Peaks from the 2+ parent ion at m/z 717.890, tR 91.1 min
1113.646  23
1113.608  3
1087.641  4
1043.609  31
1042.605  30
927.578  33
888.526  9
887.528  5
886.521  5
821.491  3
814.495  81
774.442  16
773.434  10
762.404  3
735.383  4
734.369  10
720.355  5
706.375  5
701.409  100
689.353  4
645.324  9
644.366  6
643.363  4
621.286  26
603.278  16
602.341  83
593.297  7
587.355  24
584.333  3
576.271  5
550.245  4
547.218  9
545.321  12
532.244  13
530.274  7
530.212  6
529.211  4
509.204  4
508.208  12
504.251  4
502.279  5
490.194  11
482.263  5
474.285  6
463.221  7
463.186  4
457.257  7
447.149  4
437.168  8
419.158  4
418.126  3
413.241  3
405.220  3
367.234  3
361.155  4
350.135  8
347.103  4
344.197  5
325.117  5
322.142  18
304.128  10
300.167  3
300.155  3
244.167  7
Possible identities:
#1 ASYADLIVGAWLR - 99%
Modifications: none
Calculated mass: 1433.7667 Da
Explained intensity: 70%
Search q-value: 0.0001
Protein: GST N-terminal domain-containing protein (XAT740_LOCUS56856, A0A816FFQ2)
Residues: 231-243
Order not fixed by the main ion series: A1-Y3, W11-R13
Fragment annotation:
ion	m/z
internal-ADL	300.155
b3-H2O+	304.128
b3+	322.142
internal-YAD	350.135
internal-ADLI	413.241
internal-SYAD	437.168
y3-NH3+	457.257
internal-YADL	463.221
y3+	474.285
b5-H2O+	490.194
b5+	508.208
y4+	545.321
a6+	593.297
y5+	602.341
b6-H2O+	603.278
b6+	621.286
y6+	701.409
a7+	706.375
b7+	734.369
y7+	814.495
y8+	927.578
y9+	1042.605
y9+ isotope	1043.609
y10+	1113.646

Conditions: Sample organism: Adineta vaga. Sample conditions: material: whole animal soluble protein extract. For digestion, trypsin was used. Acquisition was done on timsTOF Pro.